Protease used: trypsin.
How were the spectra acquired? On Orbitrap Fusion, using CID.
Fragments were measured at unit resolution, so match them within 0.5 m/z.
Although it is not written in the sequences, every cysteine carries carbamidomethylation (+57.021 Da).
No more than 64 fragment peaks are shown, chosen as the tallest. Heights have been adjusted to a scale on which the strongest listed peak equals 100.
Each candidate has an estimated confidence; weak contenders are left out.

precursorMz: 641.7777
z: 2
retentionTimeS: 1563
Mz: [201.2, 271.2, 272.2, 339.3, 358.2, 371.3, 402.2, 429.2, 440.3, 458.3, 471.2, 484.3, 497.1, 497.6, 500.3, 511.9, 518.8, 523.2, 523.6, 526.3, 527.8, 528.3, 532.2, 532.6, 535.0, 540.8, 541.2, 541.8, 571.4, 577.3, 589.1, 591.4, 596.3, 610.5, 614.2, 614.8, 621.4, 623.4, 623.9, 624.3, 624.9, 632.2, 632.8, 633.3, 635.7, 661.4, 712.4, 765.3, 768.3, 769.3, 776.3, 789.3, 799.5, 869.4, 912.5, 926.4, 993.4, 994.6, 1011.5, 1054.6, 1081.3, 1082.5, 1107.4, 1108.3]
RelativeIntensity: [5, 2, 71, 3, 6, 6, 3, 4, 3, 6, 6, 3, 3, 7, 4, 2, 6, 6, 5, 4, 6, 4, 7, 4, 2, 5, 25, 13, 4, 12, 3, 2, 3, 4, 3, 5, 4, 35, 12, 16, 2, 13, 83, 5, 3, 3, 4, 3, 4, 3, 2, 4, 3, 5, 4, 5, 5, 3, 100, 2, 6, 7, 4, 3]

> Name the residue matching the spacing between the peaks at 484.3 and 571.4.
Delta = 87.1; match: serine (S) (residue mass 87.0).

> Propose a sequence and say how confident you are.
{"APDSPEDSPDPR": "98%"}

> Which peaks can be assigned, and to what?
ion	m/z
y2	272.2
y4	484.3
y5	571.4
y8	912.5
b4	371.3
b7	712.4
b8	799.5
b10	1011.5
b10-H2O	993.4
a5	440.3
parent-H2O++	632.8
b10-H2O M+1	994.6

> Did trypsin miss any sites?
Missed cleavages: none.

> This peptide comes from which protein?
Protein phosphatase (AB1Y20_011671, A0AB34IJP8), residues 442 to 453.

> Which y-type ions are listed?
y2, y4, y5 and y8.

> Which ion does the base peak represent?
The identity of the m/z 1011.5 peak is b10: the first 10 residues (APDSPEDSPD), charge 1+.